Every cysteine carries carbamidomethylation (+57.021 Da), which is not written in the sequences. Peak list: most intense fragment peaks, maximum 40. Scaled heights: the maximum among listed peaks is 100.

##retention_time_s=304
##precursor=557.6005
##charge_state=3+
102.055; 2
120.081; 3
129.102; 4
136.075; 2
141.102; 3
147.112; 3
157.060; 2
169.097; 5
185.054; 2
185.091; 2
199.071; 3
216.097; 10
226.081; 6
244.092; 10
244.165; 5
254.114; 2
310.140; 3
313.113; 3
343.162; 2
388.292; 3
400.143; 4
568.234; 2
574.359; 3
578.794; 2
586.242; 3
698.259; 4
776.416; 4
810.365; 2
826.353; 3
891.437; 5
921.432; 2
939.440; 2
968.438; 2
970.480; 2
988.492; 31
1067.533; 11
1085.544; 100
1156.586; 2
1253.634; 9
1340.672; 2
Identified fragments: {"y(1) +K": 147.112, "y(3) +KL": 388.292, "y(5) +AD": 574.359, "y(7) +SD": 776.416, "y(8) +D": 891.437, "y(9) +P": 988.492, "y(10) +P": 1085.544, "y(11) +A": 1156.586, "y(11)²⁺": 578.794, "y(12) +P": 1253.634, "y(13) +S": 1340.672, "b(2) +NE": 244.092, "b(6)": 586.242, "y(1)-H2O": 129.102, "y(9)-H2O": 970.480, "y(10)-H2O": 1067.533, "b(2)-H2O": 226.081, "b(3)-H2O": 313.113, "b(4)-H2O": 400.143, "b(6)-H2O": 568.234, "a(2)": 216.097, "internal-PA-CO": 141.102, "internal-PA": 169.097, "internal-SP": 185.091, "internal-PPD": 310.140, "internal-SSPA": 343.162, "imm(E)": 102.055}
Likeliest peptide: NESSPAPPDSDADKLK
Est. probability: 99%
Lower-ranked matches: none
PTMs: none
Chemical formula: C69H111N19O29
Calculated monoisotopic mass: 1669.7795 Da
Explained intensity: 87%
Bond coverage: 11 of 15
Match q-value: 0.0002
Observed mass: 1669.780 Da

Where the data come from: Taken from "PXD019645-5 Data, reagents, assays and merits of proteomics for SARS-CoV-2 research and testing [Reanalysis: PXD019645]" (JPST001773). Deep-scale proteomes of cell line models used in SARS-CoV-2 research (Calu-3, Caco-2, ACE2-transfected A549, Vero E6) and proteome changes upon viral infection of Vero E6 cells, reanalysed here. Proteins were cut into peptides with trypsin. Run on Orbitrap Fusion Lumos.